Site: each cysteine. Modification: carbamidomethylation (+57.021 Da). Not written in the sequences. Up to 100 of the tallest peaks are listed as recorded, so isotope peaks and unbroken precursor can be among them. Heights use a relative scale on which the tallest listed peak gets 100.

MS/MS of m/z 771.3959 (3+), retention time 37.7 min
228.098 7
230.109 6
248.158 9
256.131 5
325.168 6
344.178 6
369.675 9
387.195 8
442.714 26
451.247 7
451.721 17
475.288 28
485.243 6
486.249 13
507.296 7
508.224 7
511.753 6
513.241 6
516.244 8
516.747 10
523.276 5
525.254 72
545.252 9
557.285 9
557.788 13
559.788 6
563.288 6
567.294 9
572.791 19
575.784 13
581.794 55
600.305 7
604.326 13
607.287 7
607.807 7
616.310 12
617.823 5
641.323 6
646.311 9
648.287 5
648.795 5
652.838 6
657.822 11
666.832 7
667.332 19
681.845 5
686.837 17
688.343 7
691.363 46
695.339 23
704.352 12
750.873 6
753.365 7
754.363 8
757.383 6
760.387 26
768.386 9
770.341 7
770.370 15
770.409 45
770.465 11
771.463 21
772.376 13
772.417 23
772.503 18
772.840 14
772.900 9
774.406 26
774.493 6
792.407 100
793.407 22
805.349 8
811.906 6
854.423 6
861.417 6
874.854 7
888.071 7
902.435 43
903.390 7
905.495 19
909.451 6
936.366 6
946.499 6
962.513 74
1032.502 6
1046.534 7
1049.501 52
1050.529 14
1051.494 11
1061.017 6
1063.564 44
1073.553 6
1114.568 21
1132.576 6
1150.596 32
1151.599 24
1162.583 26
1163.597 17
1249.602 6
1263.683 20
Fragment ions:
* 248.158 = y(2)
* 475.288 = y(4)
* 604.326 = y(5)
* 691.363 = y(6)
* 792.407 = y(7)
* 905.495 = y(8)
* 962.513 = y(9)
* 1063.564 = y(10)
* 1150.596 = y(11)
* 1263.683 = y(12)
* 600.305 = b(6)
* 344.178 = b(7)^2
* 902.435 = b(9)
* 451.721 = b(9)^2
* 1049.501 = b(10)
* 525.254 = b(10)^2
* 1162.583 = b(11)
* 581.794 = b(11)^2
* 1249.602 = b(12)
* 704.352 = b(14)^2
* 774.406 = y(7)-18
* 1046.534 = y(10)-17
* 523.276 = y(10)-18^2
* 1132.576 = y(11)-18
* 567.294 = y(11)-17^2
* 442.714 = b(9)-18^2
* 516.244 = b(10)-18^2
* 516.747 = b(10)-17^2
* 572.791 = b(11)-18^2
* 616.310 = b(12)-18^2
* 666.832 = b(13)-18^2
* 667.332 = b(13)-17^2
* 695.339 = b(14)-18^2
* 256.131 = internal-PTG
* 793.407 = y(7) 13C
* 1151.599 = y(11) 13C
Sequence: STRPTGSSQFLSTGLTSENLTK
Confidence: 0.99
Other possibilities: none found
Modifications: none
Calculated mass: 2311.1656 Da
Error: +0.1 ppm
Backbone bonds with an ion: 13 of 21
Residues the ladder does not order: S1-G6, S8-Q9, N19-L20, T21-K22

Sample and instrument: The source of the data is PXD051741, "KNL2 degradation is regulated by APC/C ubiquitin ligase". This one is from Arabidopsis thaliana. The sample: extract: IgG bead affinity purification, in-gel tryptic digest. The digesting enzyme was trypsin. Analysis was carried out on maXis.